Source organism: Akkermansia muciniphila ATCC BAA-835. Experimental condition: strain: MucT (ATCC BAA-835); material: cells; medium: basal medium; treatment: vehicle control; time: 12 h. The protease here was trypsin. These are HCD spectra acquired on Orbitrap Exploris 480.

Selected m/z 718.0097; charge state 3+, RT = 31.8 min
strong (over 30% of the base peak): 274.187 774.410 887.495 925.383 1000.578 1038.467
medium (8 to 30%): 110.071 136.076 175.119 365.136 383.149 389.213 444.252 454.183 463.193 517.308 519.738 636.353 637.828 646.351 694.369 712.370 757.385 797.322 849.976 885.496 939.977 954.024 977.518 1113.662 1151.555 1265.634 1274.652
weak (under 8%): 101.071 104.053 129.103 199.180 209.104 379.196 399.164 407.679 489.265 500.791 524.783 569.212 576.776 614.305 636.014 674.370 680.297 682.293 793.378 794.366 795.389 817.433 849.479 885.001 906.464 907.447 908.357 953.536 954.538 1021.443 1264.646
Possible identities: {"DGENCFVIPEAPAHLSPEAR": "70%"}
Measured neutral mass: 2151.007 Da
Peak identities:
y1+ 175.119
y9+ 977.518
y9++ 489.265
y10++ 524.783
y12+ 1274.652
y12++ 637.828
y13++ 694.369
y15++ 817.433
H immonium 110.071